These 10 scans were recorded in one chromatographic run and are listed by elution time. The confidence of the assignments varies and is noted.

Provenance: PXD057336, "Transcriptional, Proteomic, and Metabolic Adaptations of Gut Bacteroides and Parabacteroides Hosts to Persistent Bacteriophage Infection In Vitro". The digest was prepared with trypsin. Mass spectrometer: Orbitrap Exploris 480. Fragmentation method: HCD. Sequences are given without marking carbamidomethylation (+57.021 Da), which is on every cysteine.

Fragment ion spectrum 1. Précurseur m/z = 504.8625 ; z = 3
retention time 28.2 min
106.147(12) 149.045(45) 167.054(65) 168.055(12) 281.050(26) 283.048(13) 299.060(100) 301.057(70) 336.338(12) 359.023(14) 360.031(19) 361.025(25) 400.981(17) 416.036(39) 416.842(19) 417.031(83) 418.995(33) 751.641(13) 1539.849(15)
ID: no peptide assigned

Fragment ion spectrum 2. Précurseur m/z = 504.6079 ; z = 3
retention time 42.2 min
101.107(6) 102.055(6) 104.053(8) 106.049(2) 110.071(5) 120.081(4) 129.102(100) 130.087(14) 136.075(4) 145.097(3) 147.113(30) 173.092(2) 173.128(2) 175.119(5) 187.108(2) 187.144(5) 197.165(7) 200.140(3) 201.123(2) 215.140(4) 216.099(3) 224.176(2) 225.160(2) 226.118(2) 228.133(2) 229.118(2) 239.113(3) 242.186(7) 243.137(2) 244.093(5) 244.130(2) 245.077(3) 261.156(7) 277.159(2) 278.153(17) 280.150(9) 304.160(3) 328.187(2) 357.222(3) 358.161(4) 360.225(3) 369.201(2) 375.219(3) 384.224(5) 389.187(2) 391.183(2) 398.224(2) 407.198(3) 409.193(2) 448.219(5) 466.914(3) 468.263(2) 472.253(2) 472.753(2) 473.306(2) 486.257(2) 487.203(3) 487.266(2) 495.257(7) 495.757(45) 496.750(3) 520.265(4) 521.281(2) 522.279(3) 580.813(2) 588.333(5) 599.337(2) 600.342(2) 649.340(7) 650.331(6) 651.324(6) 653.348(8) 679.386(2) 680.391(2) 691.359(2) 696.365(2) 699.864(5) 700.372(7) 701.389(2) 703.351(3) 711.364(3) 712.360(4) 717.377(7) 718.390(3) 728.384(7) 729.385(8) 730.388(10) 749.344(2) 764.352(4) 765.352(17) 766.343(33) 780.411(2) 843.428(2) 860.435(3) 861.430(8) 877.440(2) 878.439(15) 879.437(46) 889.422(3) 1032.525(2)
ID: ITHKDTVEDLVNK
Match probability: 0.85
Other possibilities: ITHKDSIEDLVNK (0.10)
More than one sequence is compatible with the scan.
PTMs: none; Protein match: Formyltetrahydrofolate deformylase (purU, A0A412Y0J6)
Explained peaks, taking the likeliest candidate: y1 = 147.113; y2 = 261.156; y3 = 360.225; y4 = 473.306; y5 = 588.333; y6 = 717.377; y9 = 1032.525; y10++ = 580.813; y11++ = 649.340; y12++ = 699.864; y12+++ = 466.914; b2 = 215.140; b6 = 696.365; b7++ = 398.224; b9++ = 520.265; y1-H2O = 129.102; y1-NH3 = 130.087; y2-NH3 = 244.130; y12-NH3++ = 691.359; a2 = 187.144; Imm-K = 101.107; Imm-E = 102.055; Imm-H = 110.071; y12++ M+1 = 700.372
Likely also present: KLDEIEMK (2+), giving b2 = 242.186; y2 = 278.153; y3 = 407.198; b4 = 486.257; b5 = 599.337; b6 = 728.384; y6 = 764.352

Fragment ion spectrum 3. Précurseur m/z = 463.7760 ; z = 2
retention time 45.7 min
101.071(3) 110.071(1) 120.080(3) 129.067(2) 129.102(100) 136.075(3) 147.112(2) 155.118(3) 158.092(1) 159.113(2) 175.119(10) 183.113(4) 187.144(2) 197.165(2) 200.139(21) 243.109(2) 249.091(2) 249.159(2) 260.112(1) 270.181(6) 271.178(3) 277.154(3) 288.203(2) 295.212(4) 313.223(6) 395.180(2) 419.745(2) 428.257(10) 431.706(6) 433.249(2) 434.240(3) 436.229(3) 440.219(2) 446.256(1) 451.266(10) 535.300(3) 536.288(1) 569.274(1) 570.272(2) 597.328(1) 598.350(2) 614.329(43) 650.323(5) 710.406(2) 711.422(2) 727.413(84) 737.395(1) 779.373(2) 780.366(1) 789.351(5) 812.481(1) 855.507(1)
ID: AKLYYLR
Match probability: 0.98
PTMs: none
Explained peaks: y1 = 175.119; y2 = 288.203; y3 = 451.266; y4 = 614.329; y5 = 727.413; y6 = 855.507; y6++ = 428.257; b2 = 200.139; b3 = 313.223; y1-NH3 = 158.092; y2-NH3 = 271.178; y3-NH3 = 434.240; y6-NH3++ = 419.745; b2-NH3 = 183.113; b3-H2O = 295.212; int LY-CO = 249.159; int LY = 277.154; int LYY = 440.219; Imm-Y = 136.075
Likely also present: M(+15.99)EDVNFR (2+), giving y3 = 436.229; y4 = 535.300; y5 = 650.323; y6 = 779.373

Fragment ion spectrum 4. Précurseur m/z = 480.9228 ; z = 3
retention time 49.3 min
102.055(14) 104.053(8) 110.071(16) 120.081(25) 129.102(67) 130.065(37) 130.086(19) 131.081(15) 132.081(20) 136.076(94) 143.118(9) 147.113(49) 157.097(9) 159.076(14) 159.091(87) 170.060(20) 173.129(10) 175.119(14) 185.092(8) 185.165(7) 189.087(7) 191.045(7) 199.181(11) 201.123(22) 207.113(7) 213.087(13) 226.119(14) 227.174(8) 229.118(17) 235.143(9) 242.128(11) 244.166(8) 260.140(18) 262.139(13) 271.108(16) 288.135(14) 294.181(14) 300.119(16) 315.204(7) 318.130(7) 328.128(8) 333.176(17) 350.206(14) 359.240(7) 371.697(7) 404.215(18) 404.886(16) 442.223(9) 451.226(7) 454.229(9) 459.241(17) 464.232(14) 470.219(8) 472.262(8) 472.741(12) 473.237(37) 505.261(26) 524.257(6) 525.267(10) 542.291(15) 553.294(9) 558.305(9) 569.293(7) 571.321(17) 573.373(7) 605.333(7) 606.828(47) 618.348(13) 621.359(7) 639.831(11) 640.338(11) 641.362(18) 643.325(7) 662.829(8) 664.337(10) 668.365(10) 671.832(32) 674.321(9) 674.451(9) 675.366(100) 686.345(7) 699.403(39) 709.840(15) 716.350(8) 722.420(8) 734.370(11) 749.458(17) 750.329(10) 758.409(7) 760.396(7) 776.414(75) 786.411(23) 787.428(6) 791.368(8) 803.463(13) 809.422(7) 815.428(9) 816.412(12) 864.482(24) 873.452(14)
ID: unidentified
Some peaks fit a peptide that may have been co-isolated: WTGLTAADK (2+), giving y1 = 147.113; y2 = 262.139; b2 = 288.135; y3 = 333.176; y4 = 404.215; y5 = 505.261; y6 = 618.348; y7 = 675.366; y8 = 776.414

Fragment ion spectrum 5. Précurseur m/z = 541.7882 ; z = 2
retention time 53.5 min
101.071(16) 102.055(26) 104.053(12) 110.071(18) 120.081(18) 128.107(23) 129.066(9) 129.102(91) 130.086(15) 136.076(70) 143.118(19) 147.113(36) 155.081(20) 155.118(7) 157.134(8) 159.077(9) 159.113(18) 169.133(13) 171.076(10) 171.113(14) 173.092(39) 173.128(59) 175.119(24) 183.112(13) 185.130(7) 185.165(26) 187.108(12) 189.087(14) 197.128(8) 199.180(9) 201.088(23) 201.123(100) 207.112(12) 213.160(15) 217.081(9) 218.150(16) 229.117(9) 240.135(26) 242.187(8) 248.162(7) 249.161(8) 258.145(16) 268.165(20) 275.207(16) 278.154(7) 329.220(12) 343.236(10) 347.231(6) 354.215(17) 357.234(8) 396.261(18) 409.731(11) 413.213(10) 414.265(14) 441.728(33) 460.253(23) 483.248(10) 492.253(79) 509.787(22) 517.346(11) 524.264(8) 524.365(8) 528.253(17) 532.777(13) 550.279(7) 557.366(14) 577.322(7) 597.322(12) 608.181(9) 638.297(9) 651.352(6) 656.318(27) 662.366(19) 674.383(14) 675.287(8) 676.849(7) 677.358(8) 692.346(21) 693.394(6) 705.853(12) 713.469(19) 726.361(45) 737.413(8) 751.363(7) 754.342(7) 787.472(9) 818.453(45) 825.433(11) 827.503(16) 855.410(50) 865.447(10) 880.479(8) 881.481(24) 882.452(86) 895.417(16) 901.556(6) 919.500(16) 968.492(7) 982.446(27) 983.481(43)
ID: unknown

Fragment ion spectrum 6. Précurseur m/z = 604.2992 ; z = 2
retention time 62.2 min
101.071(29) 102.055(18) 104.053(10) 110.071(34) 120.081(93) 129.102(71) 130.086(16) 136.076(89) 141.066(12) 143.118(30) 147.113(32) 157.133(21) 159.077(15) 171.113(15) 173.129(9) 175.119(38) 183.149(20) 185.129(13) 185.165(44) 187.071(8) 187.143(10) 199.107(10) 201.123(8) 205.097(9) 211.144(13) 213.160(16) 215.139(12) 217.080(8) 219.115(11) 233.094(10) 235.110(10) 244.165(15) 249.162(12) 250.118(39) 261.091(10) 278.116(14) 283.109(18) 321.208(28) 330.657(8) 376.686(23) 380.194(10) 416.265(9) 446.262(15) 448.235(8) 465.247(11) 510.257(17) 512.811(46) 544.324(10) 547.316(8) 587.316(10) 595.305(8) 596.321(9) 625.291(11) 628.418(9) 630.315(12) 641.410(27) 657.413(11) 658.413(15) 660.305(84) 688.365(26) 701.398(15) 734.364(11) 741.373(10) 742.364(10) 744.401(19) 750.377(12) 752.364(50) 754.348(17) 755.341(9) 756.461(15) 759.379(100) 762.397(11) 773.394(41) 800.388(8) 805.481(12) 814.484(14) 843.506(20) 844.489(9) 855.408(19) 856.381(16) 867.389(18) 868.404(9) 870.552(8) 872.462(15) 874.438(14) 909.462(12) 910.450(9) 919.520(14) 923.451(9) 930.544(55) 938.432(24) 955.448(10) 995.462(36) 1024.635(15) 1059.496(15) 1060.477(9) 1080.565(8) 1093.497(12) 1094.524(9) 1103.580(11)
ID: no peptide assigned

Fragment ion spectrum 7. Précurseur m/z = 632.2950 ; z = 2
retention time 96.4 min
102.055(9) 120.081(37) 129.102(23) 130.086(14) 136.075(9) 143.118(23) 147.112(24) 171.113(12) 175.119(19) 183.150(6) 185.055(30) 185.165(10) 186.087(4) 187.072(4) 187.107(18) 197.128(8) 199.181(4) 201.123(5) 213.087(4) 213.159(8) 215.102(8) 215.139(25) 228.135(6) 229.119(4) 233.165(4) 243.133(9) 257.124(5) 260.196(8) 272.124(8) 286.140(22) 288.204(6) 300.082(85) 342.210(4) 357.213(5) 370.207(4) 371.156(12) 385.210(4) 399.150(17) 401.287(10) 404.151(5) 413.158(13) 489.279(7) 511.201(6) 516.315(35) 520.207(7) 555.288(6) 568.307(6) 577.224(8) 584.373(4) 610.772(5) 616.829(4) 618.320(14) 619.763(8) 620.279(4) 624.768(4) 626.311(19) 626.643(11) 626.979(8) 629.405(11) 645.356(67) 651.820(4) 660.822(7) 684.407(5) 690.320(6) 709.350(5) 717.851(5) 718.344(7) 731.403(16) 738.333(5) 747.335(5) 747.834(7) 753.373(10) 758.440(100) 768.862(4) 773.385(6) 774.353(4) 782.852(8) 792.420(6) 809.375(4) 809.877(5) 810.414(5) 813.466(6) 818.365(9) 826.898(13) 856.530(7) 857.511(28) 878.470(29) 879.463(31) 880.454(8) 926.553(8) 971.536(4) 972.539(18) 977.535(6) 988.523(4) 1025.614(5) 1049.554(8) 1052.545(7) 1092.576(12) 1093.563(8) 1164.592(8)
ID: no peptide assigned
Some peaks fit a peptide that may have been co-isolated: GIDVFLESLNR (2+), giving b2 = 171.113; y1 = 175.119; b3 = 286.140; b4 = 385.210; y4 = 489.279; y5 = 618.320; b6 = 645.356; y6 = 731.403; y7 = 878.470; y8 = 977.535

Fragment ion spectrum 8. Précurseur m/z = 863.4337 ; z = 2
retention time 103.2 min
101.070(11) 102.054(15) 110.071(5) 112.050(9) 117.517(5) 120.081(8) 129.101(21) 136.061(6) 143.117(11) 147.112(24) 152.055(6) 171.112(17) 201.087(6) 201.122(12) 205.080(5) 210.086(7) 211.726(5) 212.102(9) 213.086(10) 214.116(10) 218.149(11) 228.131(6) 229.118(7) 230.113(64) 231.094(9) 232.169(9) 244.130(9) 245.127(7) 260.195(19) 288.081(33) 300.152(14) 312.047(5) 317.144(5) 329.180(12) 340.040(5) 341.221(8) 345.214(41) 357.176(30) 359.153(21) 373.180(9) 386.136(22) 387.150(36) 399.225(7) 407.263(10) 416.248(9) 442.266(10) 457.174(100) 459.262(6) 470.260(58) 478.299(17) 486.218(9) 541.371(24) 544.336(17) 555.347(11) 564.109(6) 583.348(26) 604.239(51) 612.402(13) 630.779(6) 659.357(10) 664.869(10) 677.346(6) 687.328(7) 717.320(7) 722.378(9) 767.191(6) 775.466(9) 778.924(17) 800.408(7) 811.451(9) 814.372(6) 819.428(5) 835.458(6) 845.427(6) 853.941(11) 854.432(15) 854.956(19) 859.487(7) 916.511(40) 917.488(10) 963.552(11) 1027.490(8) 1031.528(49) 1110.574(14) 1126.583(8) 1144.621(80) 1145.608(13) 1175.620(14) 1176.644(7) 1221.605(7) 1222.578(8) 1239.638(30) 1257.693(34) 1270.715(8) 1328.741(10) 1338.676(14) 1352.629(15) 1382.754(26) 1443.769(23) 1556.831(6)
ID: no peptide assigned
Some peaks fit a peptide that may have been co-isolated: GIIDAILDGSIDKAPTK (2+), giving y1 = 147.112; b2 = 171.112; y3 = 345.214; b4 = 399.225; y4 = 416.248; b5 = 470.260; b6 = 583.348; b8 = 811.451; y8 = 859.487; y9 = 916.511; y11 = 1144.621; y13 = 1328.741; b14 = 1382.754; y14 = 1443.769

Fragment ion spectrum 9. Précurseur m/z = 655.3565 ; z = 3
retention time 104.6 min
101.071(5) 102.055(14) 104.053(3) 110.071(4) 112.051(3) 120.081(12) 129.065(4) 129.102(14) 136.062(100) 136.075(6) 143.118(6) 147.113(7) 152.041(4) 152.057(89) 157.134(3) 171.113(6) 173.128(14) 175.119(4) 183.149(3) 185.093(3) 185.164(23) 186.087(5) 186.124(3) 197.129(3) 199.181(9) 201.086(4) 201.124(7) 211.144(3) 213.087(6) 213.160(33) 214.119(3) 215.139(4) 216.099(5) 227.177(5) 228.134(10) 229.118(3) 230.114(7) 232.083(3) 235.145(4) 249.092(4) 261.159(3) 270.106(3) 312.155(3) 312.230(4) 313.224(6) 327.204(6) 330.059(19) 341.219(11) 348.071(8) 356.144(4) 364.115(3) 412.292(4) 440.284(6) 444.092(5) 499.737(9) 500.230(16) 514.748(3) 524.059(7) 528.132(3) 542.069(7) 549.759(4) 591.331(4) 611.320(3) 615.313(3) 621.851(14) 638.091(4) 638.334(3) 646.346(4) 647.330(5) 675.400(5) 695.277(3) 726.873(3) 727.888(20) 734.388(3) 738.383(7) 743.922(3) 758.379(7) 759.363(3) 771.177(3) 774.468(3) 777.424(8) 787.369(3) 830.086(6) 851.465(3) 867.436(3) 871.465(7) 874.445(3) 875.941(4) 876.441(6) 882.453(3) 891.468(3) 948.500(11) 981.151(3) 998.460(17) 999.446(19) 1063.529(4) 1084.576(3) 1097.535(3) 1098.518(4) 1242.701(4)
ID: no reliable match

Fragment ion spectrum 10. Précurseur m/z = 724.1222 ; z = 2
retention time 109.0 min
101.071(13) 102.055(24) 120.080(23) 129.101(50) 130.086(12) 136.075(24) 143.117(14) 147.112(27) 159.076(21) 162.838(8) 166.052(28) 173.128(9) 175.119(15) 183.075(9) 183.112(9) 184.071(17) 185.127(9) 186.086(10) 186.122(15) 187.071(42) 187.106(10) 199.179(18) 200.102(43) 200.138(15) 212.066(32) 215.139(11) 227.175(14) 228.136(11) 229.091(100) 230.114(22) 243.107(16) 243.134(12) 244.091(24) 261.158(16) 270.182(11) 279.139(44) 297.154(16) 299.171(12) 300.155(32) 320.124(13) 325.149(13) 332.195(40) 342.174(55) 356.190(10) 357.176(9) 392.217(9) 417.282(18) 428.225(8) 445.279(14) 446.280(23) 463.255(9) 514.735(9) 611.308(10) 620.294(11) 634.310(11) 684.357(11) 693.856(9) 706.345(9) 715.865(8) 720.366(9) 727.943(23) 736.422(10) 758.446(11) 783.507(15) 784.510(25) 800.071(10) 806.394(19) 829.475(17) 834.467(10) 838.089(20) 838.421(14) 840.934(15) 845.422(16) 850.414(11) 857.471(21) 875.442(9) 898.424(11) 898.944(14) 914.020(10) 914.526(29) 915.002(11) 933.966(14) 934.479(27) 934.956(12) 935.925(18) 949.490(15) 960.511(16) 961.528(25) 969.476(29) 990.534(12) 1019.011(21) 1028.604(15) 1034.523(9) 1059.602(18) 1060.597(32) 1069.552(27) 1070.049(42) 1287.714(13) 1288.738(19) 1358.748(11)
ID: none found